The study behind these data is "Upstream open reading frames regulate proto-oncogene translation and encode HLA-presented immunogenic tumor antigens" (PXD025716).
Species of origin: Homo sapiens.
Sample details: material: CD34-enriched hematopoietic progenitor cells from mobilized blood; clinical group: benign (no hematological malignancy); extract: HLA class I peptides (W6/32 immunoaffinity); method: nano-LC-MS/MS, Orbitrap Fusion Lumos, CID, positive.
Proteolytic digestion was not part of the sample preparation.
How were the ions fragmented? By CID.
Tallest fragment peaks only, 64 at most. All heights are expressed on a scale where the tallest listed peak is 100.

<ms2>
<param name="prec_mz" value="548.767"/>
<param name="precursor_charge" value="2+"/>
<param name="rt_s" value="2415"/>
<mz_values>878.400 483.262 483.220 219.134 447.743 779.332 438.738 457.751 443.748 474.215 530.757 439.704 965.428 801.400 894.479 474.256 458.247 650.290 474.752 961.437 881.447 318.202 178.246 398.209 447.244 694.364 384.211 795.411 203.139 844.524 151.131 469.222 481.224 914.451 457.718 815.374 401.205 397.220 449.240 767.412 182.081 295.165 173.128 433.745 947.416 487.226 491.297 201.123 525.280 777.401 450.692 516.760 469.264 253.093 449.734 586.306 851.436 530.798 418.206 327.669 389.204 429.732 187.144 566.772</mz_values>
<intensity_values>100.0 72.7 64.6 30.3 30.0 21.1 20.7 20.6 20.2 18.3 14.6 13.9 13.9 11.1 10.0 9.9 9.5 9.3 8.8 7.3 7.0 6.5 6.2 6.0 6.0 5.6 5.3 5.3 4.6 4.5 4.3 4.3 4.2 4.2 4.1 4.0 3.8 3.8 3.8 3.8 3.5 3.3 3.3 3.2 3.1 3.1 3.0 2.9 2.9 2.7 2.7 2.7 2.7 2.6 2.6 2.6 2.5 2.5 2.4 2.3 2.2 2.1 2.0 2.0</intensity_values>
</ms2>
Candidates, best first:
- NRESYEVSL	near certain
Modified residues: none | Molecular formula: C46H73N13O18 | Theoretical neutral mass: 1095.5197 Da | Cleavages seen: 5 of 8 | Organism: Homo sapiens | Observed mass: 1095.519 Da | Stretches of unproven order: N1-S4
Peak identities: {"219.13": "y2", "318.20": "y3", "447.24": "y4", "487.23": "b4", "650.29": "b5", "779.33": "b6", "878.40": "b7", "439.70": "b7 2+", "965.43": "b8", "483.22": "b8 2+", "201.12": "y2-H2O", "947.42": "b8-H2O", "474.22": "b8-H2O 2+"}
Probable second peptide in the scan: DHARTITVAL (2+), giving y2 203.14, b2 253.09, b6 694.36, b7 795.41, y8 844.52, b8 894.48